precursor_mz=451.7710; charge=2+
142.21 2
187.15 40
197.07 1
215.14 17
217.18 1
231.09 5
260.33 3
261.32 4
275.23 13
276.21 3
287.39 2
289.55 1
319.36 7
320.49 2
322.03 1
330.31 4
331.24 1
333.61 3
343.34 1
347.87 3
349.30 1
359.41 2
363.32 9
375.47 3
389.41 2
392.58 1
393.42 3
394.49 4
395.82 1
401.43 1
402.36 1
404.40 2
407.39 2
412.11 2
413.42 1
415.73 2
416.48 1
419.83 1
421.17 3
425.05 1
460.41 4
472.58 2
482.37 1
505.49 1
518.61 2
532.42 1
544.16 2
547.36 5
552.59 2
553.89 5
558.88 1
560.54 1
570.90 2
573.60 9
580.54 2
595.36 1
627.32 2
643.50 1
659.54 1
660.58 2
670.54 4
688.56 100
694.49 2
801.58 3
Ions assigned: 260.33 y2 | 472.58 y4 | 573.60 y5 | 287.39 y5++ | 688.56 y6 | 801.58 y7 | 215.14 b2 | 330.31 b3 | 670.54 y6-H2O | 187.15 a2
Best hit: TLDTLVLK (prob. 0.99)
Elemental formula: C41H75N9O13; Monoisotopic mass: 901.5484 Da; Mass error: -23.2 ppm; Cleavages seen: 5 of 7; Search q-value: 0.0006; From protein: Leucine-rich alpha-2-glycoprotein (LRG1, P02750); Protein's organism: Homo sapiens; Order not shown by the fragments: L5-V6, L7-K8

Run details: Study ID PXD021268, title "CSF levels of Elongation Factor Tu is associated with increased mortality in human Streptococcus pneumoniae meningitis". The sample was prepared from Homo sapiens. Sample details: material: cerebrospinal fluid; clinical group: pneumococcal meningitis; time: hospital admission, before antibiotics. Cleavage enzyme: trypsin. Acquisition details: instrument LTQ Orbitrap, fragmentation CID. Low-resolution MS/MS; allow 0.5 m/z on fragment masses.